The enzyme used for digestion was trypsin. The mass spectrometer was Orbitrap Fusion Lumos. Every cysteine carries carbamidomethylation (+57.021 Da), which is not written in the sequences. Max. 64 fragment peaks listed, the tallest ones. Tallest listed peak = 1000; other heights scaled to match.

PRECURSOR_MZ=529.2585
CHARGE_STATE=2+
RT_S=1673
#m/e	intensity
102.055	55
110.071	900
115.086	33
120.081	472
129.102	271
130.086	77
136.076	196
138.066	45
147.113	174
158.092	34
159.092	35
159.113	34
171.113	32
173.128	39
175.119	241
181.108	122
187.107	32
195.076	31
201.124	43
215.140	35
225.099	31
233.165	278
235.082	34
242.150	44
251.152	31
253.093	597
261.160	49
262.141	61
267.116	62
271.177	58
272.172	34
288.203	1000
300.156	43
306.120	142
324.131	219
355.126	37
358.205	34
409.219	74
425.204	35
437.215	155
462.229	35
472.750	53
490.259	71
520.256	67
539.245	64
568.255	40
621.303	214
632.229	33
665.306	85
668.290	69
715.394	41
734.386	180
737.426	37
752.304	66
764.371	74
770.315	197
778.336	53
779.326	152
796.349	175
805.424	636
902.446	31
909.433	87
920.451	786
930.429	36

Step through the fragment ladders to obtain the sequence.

With a charge of 2+, the precursor at m/z 529.2585 amounts to 1056.502 Da as a neutral molecule.

Beginning at water plus a proton (19.018), read the y ions from the C-terminus:
y1 175.119: +156.101 = R
y2 288.203: +113.084 = L/I
y4 490.259: +202.056 = a gap consistent with D + S
y5 621.303: +131.044 = M
y6 734.386: +113.083 = L/I
y7 805.424: +71.038 = A
y8 920.451: +115.027 = D
Mass difference, last y ion to MH+: 137.06 = H

Series: b; read from: N-terminus; start: a proton (1.007):
b2 253.093: +252.086 = a gap consistent with D + H
b3 324.131: +71.038 = A
b4 437.215: +113.084 = L/I
b5 568.255: +131.040 = M
b7 770.315: +202.060 = a gap consistent with A + M, or D + S
Remaining mass between the last b ion and MH+ - H2O: 269.18 = a gap consistent with L/I + R

The steps fix HDALM[202.060 Da]LR, where a mass stands for residues that they leave open. Any L could be I.

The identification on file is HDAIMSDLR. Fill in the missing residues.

202.060 Da is SD, whose residues add up to 202.059.
Its calculated mass is 1056.502 Da, and the precursor gives 1056.502.

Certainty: 99%
Annotated peaks: 175.119 (y1), 288.203 (y2), 490.259 (y4), 621.303 (y5), 734.386 (y6), 805.424 (y7), 920.451 (y8), 253.093 (b2), 324.131 (b3), 437.215 (b4), 568.255 (b5), 770.315 (b7), 158.092 (y1-17), 271.177 (y2-17), 902.446 (y8-18), 235.082 (b2-18), 306.120 (b3-18), 752.304 (b7-18), 225.099 (a2), 409.219 (a4), 520.256 (p-18^2+), 300.156 (DAI internal), 110.071 (immonium H)